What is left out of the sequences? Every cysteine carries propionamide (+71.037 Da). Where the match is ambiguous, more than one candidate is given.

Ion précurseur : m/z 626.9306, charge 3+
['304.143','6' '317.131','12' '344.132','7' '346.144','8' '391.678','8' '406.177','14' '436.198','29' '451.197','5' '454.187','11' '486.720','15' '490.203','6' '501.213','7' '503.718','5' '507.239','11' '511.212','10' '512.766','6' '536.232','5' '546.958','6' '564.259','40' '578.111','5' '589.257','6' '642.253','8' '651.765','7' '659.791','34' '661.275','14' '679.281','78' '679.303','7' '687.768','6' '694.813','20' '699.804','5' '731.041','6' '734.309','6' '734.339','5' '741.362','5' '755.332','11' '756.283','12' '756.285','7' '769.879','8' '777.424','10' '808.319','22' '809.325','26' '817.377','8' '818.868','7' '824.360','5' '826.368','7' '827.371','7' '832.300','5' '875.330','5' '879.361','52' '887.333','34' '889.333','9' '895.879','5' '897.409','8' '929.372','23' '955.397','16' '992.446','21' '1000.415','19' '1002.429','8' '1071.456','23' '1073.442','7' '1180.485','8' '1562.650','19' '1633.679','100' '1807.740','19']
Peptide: ACACAHGMLAEDGASCR
Assignment confidence: 99%
Mods: only the fixed ones
Chemical formula: C72H119N25O26S4
Bonds covered: 12 of 16
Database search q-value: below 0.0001
Protein match: Prolow-density lipoprotein receptor-related protein 1 (LRP1, Q07954)
Taxon: Homo sapiens
Order taken from the database: A5-G7, S15-R17
Peak assignments: b3 = 317.131 | y3 = 436.198 | internal ACAH = 454.187 | y4-NH3 = 490.203 | y4 = 507.239 | b10^2+ = 536.232 | y5 = 564.259 | y6-H2O = 661.275 | y6 = 679.281 | y13^2+ = 694.813 | b7 = 756.285 | y7 = 808.319 | y8 = 879.361 | b8 = 887.333 | y9 = 992.446 | b9 = 1000.415 | b10 = 1071.456 | y14 = 1562.650 | y15 = 1633.679 | y16 = 1807.740

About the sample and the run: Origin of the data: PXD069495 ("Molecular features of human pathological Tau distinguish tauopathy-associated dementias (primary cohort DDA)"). The sample was obtained from Homo sapiens. Sample conditions: material: cerebral cortex; clinical group: Alzheimer disease; extract: sarkosyl-insoluble fraction. Proteolytic enzyme: trypsin. The mass spectrometer was timsTOF Pro.